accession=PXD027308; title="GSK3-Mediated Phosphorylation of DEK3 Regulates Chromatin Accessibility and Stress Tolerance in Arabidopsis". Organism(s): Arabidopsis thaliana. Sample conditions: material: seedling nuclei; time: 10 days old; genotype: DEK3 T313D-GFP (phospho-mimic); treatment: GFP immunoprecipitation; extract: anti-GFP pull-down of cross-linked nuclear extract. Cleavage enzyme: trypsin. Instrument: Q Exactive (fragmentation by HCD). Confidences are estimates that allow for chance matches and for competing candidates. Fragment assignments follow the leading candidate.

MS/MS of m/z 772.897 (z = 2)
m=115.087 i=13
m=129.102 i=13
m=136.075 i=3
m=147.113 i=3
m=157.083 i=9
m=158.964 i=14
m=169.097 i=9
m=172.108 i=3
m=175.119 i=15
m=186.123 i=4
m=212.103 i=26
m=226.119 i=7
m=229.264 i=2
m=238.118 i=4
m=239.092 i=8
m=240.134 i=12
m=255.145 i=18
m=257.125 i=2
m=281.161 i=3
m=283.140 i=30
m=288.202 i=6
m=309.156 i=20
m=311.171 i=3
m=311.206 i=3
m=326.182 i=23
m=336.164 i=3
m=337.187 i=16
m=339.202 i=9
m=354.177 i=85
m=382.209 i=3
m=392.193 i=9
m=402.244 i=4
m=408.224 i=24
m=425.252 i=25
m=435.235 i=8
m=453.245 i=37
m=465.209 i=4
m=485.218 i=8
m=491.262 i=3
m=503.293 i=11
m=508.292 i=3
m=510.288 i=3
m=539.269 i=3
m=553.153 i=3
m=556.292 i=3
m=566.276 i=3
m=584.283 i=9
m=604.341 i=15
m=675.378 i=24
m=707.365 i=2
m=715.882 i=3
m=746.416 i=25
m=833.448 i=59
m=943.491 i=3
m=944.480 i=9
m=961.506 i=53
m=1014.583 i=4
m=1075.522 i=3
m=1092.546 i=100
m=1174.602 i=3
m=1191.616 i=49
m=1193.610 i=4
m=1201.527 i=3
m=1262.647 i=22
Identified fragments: 169.097 int(PA), 175.119 y1, 212.103 b3, 226.119 int(GPA), 240.134 int(PAA), 255.145 a4, 283.140 b4, 288.202 y2, 326.182 a5, 336.164 b5-H2O, 339.202 int(PAAV), 354.177 b5, 402.244 y3, 408.224 y8-H2O++, 425.252 a6, 435.235 b6-H2O, 453.245 b6, 503.293 y4, 556.292 a7, 566.276 b7-H2O, 584.283 b7, 604.341 y5, 675.378 y6, 707.365 y14-NH3++, 746.416 y7, 833.448 y8, 943.491 y9-H2O, 944.480 y9-NH3, 961.506 y9, 1075.522 y10-NH3, 1092.546 y10, 1191.616 y11, 1262.647 y12
Matches:
- GGPAAVMQSAATTNIR: firm, 99%
Modifications: none
Elemental formula: C63H109N21O22S
Calculated monoisotopic mass: 1543.7777 Da
Bond coverage: 13 of 15
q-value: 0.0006